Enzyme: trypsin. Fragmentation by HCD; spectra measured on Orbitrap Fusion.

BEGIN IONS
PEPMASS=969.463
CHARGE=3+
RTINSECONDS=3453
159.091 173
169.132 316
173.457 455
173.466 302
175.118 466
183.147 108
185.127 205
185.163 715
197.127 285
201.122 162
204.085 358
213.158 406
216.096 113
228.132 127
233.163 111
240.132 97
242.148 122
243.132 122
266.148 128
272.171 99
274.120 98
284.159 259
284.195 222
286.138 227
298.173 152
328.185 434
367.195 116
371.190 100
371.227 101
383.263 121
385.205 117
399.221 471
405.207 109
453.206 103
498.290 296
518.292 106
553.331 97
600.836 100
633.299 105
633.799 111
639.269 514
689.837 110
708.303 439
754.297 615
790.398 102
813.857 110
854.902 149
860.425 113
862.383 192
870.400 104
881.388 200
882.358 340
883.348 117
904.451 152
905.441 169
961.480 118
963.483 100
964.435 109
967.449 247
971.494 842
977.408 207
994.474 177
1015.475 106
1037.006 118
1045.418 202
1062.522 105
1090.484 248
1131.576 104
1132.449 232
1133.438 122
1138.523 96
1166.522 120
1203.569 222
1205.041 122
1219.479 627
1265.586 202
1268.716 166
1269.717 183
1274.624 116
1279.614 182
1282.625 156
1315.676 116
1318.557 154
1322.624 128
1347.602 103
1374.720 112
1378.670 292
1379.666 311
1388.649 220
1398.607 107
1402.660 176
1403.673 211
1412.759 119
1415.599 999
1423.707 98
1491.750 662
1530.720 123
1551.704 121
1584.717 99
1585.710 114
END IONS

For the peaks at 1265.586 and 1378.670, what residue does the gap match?
The residue matching the gap of 113.084 is leucine or isoleucine (L/I), residue mass 113.084.

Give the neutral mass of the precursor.
The neutral mass is 2905.367 Da, from (m/z − 1.00728) × 3.

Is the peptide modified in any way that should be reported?
Yes. The peptide carries the following: carbamidomethylation on C11 and deamidation on N20.

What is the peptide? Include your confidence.
  IVDAVLNNEHC[Carbamidomethyl]ILPVSSYQN[Deamidated]GEYDR, probability 0.99

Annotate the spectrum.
[(175.12, "y1"), (453.21, "y3"), (639.27, "y5"), (754.30, "y6"), (882.36, "y7"), (1045.42, "y8"), (1132.45, "y9"), (1219.48, "y10"), (1318.56, "y11"), (1415.60, "y12"), (708.30, "y12++"), (1205.04, "y20++"), (1347.60, "y23++"), (213.16, "b2"), (328.19, "b3"), (399.22, "b4"), (498.29, "b5"), (1265.59, "b11"), (633.30, "b11++"), (1378.67, "b12"), (689.84, "b12++"), (1491.75, "b13"), (185.16, "a2"), (371.23, "a4"), (169.13, "internal-PV-CO"), (197.13, "internal-PV"), (228.13, "internal-LN"), (266.15, "internal-PVS-H2O"), (274.12, "internal-C[Carbamidomethyl]I"), (284.16, "internal-PVS"), (284.20, "internal-AVL"), (286.14, "internal-VDA"), (371.19, "internal-PVSS"), (385.21, "internal-VDAV"), (633.80, "b11++ M+1"), (1379.67, "b12 M+1")]

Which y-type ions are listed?
y1, y3, y5, y6, y7, y8, y9, y10, y11, y12, y20 and y23.

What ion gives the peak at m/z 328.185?
The ion b3 accounts for m/z 328.185: the first 3 residues (IVD), charge 1+.

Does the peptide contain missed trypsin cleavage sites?
The peptide contains none.